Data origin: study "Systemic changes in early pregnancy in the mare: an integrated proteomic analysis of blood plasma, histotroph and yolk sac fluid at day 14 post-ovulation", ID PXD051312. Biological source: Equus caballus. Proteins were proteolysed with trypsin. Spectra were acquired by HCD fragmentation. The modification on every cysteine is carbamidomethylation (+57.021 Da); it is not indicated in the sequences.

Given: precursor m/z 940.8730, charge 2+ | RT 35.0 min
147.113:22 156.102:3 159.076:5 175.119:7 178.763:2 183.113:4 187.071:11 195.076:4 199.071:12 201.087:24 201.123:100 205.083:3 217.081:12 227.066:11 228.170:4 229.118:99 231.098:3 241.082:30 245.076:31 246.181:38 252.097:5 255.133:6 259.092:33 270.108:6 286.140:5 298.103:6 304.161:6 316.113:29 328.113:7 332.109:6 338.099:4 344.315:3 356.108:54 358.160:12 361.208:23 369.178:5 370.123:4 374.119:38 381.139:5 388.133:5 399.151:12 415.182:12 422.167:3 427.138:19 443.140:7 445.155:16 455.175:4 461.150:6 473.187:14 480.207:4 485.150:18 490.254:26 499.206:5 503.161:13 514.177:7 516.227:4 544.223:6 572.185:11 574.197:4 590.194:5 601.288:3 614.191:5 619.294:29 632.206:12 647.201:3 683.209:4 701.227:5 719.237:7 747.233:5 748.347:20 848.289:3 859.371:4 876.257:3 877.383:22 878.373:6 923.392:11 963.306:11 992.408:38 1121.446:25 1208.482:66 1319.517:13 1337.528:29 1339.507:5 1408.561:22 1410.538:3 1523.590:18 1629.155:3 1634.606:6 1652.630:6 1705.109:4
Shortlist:
1. VEEDAESEDEEEEDVK: 99%
Theoretical neutral mass: 1879.7331 Da; Mass error: -0.9 ppm; Intensity explained: 77%; Cleavages seen: 13 of 15; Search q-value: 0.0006; Specificity: one end was not made by the enzyme; Order not fixed by the main ion series: V1-E2
Annotation: y1 at 147.113, y2 at 246.181, y3 at 361.208, y4 at 490.254, y5 at 619.294, y7 at 877.383, y8 at 992.408, y9 at 1121.446, y10 at 1208.482, y11 at 1337.528, y12 at 1408.561, y13 at 1523.590, y14 at 1652.630, b2 at 229.118, b3 at 358.160, b4 at 473.187, b5 at 544.223, y2-H2O at 228.170, y5-H2O at 601.288, y7-H2O at 859.371, y11-H2O at 1319.517, y14-H2O at 1634.606, b4-H2O at 455.175, a2 at 201.123, a5 at 516.227, int DA-CO at 159.076, int DA at 187.071, int ES-H2O at 199.071, int AE at 201.087, int ES at 217.081, int ED-H2O at 227.066, int EE-CO at 231.098, int EE-H2O at 241.082, int ED at 245.076, int EE at 259.092, int EDA-H2O at 298.103, int EDA at 316.113, int SED at 332.109, int EED-H2O at 356.108, int EEE-H2O at 370.123, int EED at 374.119, int EEE at 388.133, int EEDA at 445.155, int ESED at 461.150, int EDEE at 503.161